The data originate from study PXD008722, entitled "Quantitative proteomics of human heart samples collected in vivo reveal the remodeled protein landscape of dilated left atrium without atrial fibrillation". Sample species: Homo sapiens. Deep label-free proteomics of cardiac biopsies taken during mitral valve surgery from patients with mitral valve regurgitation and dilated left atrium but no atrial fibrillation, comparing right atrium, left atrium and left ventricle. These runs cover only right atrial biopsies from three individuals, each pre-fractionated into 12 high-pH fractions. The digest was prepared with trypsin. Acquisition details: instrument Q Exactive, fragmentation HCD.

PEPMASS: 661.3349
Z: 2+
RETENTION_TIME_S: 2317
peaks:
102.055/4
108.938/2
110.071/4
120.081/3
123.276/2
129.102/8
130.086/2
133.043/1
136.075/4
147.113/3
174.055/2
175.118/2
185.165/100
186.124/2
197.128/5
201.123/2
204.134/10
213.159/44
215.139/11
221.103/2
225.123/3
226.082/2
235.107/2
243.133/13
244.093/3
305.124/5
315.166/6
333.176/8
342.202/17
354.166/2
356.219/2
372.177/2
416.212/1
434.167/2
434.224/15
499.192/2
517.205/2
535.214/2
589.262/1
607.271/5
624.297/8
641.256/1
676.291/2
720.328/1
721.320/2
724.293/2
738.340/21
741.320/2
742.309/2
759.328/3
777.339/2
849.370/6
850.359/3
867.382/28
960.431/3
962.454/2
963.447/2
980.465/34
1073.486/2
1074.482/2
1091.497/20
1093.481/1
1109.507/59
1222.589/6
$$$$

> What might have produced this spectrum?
{"VIELENW(+3.99)TEGK": "90%"}

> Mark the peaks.
mz,ion
102.055,Imm-E
129.102,y1-H2O
130.086,y1-NH3
147.113,y1
185.165,a2
186.124,y2-H2O
204.134,y2
213.159,b2
215.139,int. IE-CO
225.123,int. IE-H2O
226.082,int. EN-H2O
243.133,int. IE
244.093,int. EN
305.124,int. NW(+3.99)
315.166,y3-H2O
333.176,y3
342.202,b3
354.166,int. ELE-H2O
356.219,int. IEL
372.177,int. ELE
416.212,y4-H2O
434.167,int. ENW(+3.99)
434.224,y4
535.214,int. ENW(+3.99)T
607.271,y5-NH3
624.297,y5
720.328,y6-H2O
721.320,y6-NH3
738.340,y6
849.370,y7-H2O
850.359,y7-NH3
867.382,y7
962.454,y8-H2O
963.447,y8-NH3
980.465,y8
1091.497,y9-H2O
1109.507,y9
1222.589,y10

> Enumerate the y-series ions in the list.
y1, y2, y3, y4, y5, y6, y7, y8, y9 and y10.